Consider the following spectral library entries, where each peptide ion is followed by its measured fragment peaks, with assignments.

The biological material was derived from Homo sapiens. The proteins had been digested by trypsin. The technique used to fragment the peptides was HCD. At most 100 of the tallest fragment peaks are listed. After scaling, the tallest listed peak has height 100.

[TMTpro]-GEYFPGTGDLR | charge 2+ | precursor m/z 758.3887
110.07 7
112.09 2 imm R-NH3
115.09 2
116.07 2
120.08 5 imm F
136.08 3 imm Y
150.63 1
150.74 1
151.19 1
155.08 1 int(PG)
156.11 3
157.11 1 y(1)-H2O
158.09 5 y(1)-NH3
175.12 25 y(1)
185.09 1
227.75 2
230.17 7
232.18 1
233.18 3
238.12 1 int(PGT-H2O)
253.17 1
256.13 1 int(PGT)
271.18 6 y(2)-NH3
274.10 1 int(TGD)
288.20 100 y(2)
298.19 2
305.21 5 cleaved tag
313.11 1
313.15 1 int(PGTG)
323.23 2
356.19 1
362.24 3 b(1)
364.16 1
382.17 3
386.20 2 y(3)-NH3
403.28 1
404.28 3
410.17 4
418.30 3
428.18 8 int(PGTGD)
434.26 1
451.32 5
460.25 2 y(4)
463.28 3 a(2)
491.28 12 b(2)
513.27 1
523.25 1
538.35 2
541.26 2 int(PGTGDL)
558.29 2
561.30 2 y(5)
575.24 1
581.36 1
618.31 2 y(6)
626.35 5 a(3)
637.33 1
639.40 3
654.34 18 b(3)
680.34 1
681.32 1
698.35 9 y(7)-NH3
709.42 1
715.37 13 y(7)
726.43 2
749.39 1 parent-H2O^2
773.42 10 a(4)
801.41 24 b(4)
845.41 3 y(8)-NH3
862.44 5 y(8)
872.42 1
925.50 2
955.49 1 b(6)
1025.50 10 y(9)
1068.45 2
1073.46 1
1154.54 2 y(10)
1211.56 3
1228.58 8 b(9)
1282.60 1
1283.61 2
1286.61 4
1290.71 1
1311.62 1
1316.63 1
1336.62 2
1337.62 7
1340.62 3
1341.63 4
1342.63 5
1343.63 6
1353.64 8
1354.64 26
1355.64 33
1358.65 17
1359.65 20
1360.65 27
1383.64 1
1384.63 2
1386.65 1
1387.65 2
Chance of being right: 0.99

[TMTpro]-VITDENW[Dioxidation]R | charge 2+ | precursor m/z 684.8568
110.07 15
112.09 3 imm R-NH3
115.09 2
116.07 5
120.07 1
136.08 2
157.11 1 y(1)-H2O
158.09 7 y(1)-NH3
171.08 1
172.11 1
173.07 1
175.12 100 y(1)
201.10 5
209.14 4
227.76 1
230.17 5
233.18 2
237.13 2
260.13 1
269.16 1
272.17 1
305.22 6 cleaved tag
312.17 7
329.19 4
341.12 1
358.15 1
376.29 4 a(1)
388.29 2
404.28 11 b(1)
420.24 1
451.32 4
452.28 1
454.75 1
458.20 2
459.20 2
487.26 3
503.22 9
505.27 1
515.22 2
517.37 7 b(2)
558.30 7
561.81 1
577.33 3
583.40 1
618.26 2 y(4)-H2O
618.33 27
618.41 2 b(3)
625.85 1
626.35 1
634.36 1
634.86 3
636.27 3 y(4)
640.35 1
648.36 1
648.86 3
657.37 13
661.87 1
675.84 2 parent-H2O^2
698.40 1
719.30 1
733.44 9 b(4)
756.43 8
810.51 2
811.51 2
832.37 2
834.49 1 a(5)
862.49 4 b(5)
893.49 2
899.41 1
900.41 3
901.40 3
904.41 2
906.42 2
965.44 1 y(7)
976.53 3 b(6)
1017.56 2
1055.51 1
1056.50 3
1057.50 4
1060.52 1
1061.54 11
1063.52 2
1073.52 1
1074.52 5
1075.52 5
1078.55 2
1079.55 2
1080.53 3
1189.56 1
1190.56 2
1193.56 1
1194.58 1
1207.55 2
1208.55 2
1209.58 1
1211.57 2
1213.59 1
1241.65 1
1242.64 2
1357.67 1
Chance of being right: 0.90

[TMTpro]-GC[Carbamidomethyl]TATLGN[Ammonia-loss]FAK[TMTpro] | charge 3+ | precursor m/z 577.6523
110.07 17
112.11 4
116.02 4
120.08 24 imm F
136.08 10
141.14 5
143.12 4 int(LG-CO)
145.10 3 int(TA-CO)
153.07 3
155.08 8 int(TA-H2O)
169.13 5
171.11 4 int(LG)
173.09 5 int(TA)
175.12 5
187.14 20 int(TL-CO)
191.12 3
197.13 5 int(TL-H2O)
215.14 5 int(TL)
230.17 11
232.18 4
233.18 6
240.17 3
243.65 5
244.64 2
245.09 3 int(N[Ammonia-loss]F)
247.64 3
252.66 3
256.11 3
256.13 9
257.65 35
261.64 3
266.66 13
274.12 11
279.17 7
289.16 6
298.16 7
300.13 4
302.11 2 int(GN[Ammonia-loss]F)
303.16 5
305.21 21 cleaved tag
312.16 5
334.69 9
338.67 10
340.21 4
345.16 10
347.68 3
362.24 19 b(1)
367.19 2
373.15 4 int(GN[Ammonia-loss]FA)
375.20 4
379.26 7
380.19 3
388.29 13
389.20 11
398.20 13
406.26 3
412.24 2 y(5)^2
418.30 5
422.74 2
431.26 17
431.74 29
450.32 4
451.32 100 y(1)
458.24 5
461.30 2
494.27 8 a(2)
522.27 46 b(2)
522.36 21 y(2)
532.30 3
532.34 3
579.29 8
595.32 12 a(3)
605.30 23 b(3)-H2O
622.32 3
623.31 71 b(3)
650.33 3
666.36 18 a(4)
669.43 5 y(3)
676.34 7 b(4)-H2O
679.41 3
694.35 61 b(4)
705.43 6
748.43 3 y(4)-H2O
749.42 4 y(4)-NH3
751.37 13
766.44 10 y(4)
767.40 9
777.39 58 b(5)-H2O
795.40 46 b(5)
805.45 3
823.46 51 y(5)
890.48 3 b(6)-H2O
908.48 3 b(6)
936.55 10 y(6)
965.50 5 b(7)
994.59 2
997.61 3
998.61 4
1037.59 4 y(7)
1062.53 2 b(8)
Chance of being right: 0.90

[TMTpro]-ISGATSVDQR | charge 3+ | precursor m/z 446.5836
110.06 3
112.09 2 imm R-NH3
113.07 1
116.07 4
125.07 1
141.10 1
143.08 3
145.06 2 int(SG)
145.10 1 int(AT-CO)
153.07 2
154.06 1
155.08 1 int(AT-H2O)
157.11 1 y(1)-H2O
158.09 4 y(1)-NH3
159.11 12 int(SV-CO)
161.09 6 int(TS-CO)
171.08 7 int(TS-H2O)
173.09 2 int(AT)
175.12 14 y(1)
185.13 2
187.11 3 int(SV)
189.09 3 int(TS)
195.66 11
212.10 2
214.12 2
224.14 2
226.12 1
227.10 1
230.17 2
233.18 1
244.09 4 int(DQ)
244.13 1
244.16 4
252.10 1
267.16 1
268.14 3
269.12 3
271.14 1
272.67 3
285.17 4 y(2)-H2O
286.15 11 y(2)-NH3
299.13 1
303.18 100 y(2)
305.22 9 cleaved tag
322.16 1
322.24 2
335.17 2
344.72 2
366.14 1
367.16 1
367.72 2
379.23 3
379.69 1 y(7)-H2O^2
383.17 1
384.15 2
388.24 10
390.30 11 a(1)
393.23 3
401.18 4 y(3)-NH3
402.23 2
418.20 25 y(3)
418.30 26 b(1)
477.34 1 a(2)
487.32 8 b(2)-H2O
500.25 1 y(4)-NH3
505.33 16 b(2)
517.27 18 y(4)
534.36 3 a(3)
544.34 8 b(3)-H2O
561.35 2
562.35 59 b(3)
586.29 3 y(5)-H2O
587.28 1 y(5)-NH3
604.30 32 y(5)
605.39 14 a(4)
633.39 27 b(4)
661.32 1
669.33 3
687.34 2 y(6)-H2O
690.41 2
705.35 12 y(6)
715.34 2
716.43 5 b(5)-H2O
734.44 3 b(5)
758.38 2 y(7)-H2O
785.45 1
803.46 4 b(6)-H2O
815.40 3 y(8)-H2O
821.46 1 b(6)
902.43 4 y(9)-H2O
Chance of being right: 0.99